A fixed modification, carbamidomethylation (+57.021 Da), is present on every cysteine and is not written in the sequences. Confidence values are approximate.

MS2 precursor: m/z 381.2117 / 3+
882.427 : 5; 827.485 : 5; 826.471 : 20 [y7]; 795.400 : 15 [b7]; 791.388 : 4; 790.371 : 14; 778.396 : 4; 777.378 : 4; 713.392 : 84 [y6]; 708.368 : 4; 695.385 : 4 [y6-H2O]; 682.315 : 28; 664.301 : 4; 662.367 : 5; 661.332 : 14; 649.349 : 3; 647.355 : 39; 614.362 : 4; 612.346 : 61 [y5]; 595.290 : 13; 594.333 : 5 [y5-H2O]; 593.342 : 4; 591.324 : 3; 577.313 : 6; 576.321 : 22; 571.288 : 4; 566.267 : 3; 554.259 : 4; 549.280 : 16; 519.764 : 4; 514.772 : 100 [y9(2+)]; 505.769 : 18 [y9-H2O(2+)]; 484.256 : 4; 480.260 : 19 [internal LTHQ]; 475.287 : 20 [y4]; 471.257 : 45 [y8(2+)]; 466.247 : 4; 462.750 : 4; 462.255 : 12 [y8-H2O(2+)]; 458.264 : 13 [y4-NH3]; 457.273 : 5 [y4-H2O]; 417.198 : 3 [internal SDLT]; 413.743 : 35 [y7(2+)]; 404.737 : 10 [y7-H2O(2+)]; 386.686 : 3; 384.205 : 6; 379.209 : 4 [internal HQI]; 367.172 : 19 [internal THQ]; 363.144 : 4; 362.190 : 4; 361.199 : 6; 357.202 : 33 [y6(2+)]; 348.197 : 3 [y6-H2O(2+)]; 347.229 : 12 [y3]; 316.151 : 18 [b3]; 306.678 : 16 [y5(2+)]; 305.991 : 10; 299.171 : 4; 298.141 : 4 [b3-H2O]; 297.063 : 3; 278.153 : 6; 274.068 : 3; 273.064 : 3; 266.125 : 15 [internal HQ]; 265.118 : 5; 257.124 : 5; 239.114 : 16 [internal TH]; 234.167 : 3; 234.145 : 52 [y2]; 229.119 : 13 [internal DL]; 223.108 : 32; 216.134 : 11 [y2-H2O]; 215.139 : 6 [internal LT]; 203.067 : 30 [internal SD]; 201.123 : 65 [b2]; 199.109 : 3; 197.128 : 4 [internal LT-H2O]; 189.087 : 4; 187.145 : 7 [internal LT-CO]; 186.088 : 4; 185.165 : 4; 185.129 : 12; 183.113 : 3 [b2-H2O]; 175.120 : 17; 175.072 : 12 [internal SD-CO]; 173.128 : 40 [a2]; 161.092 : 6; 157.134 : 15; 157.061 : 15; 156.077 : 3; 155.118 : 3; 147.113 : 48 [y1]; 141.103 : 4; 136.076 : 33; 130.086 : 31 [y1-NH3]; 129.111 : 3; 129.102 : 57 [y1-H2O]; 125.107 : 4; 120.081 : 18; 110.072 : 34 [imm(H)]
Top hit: LSDLTHQISK
Posterior probability: 0.99
Alternatives: none close
Chemical formula: C49H84N14O17
Calculated monoisotopic mass: 1140.6139 Da
Share of listed intensity explained: 68%
Source protein: Peroxiredoxin-4 (PRDX4, Q13162)
Residues: 177-186
Organism: Homo sapiens
Measured neutral mass: 1140.613 Da
Order not shown by the fragments: none

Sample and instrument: Sample source (organism): Homo sapiens. Fragmentation technique: HCD.